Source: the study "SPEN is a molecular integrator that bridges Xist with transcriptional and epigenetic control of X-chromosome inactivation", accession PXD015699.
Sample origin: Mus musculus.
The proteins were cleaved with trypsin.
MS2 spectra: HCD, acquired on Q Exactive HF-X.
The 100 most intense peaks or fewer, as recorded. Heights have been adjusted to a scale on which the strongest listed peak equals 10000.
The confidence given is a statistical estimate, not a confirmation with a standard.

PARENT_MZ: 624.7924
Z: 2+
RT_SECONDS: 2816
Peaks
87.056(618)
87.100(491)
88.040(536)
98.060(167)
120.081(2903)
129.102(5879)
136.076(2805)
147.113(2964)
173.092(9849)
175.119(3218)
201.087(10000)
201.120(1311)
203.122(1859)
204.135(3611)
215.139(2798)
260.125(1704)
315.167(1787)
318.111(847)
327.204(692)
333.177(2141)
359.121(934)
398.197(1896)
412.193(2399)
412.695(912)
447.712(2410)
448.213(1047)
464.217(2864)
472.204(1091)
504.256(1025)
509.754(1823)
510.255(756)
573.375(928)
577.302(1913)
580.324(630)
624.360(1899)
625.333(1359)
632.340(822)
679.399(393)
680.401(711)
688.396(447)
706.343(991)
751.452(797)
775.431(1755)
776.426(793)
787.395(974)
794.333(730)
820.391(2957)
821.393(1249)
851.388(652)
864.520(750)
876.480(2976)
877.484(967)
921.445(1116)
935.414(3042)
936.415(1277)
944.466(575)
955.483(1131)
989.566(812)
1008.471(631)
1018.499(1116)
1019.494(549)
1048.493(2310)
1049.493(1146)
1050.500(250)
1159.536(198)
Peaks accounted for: y1 +K (147.113), y2 +G (204.135), y3 +E (333.177), y4 +M (464.217), y5 +L (577.302), y6 +E (706.343), y7 +N (820.391), y8 +D (935.414), y9 +L (1048.493), b2 +AE (201.087), y1-H2O (129.102), y3-H2O (315.167), y10-H2O (1159.536), a2 (173.092), MEG internal (318.111), DNE internal (359.121), ELDN internal (472.204), N immonium (87.056), D immonium (88.040), y7 iso1 (821.393), y8 iso1 (936.415), y9 iso1 (1049.493), y9 iso2 (1050.500)
Ranking:
- AELDNELMEGK (confidence 0.99)
Modifications: none; Chemical formula: C51H85N13O21S; Backbone bonds with an ion: 9 of 10; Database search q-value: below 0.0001; Residues whose order the peaks leave open: A1-E2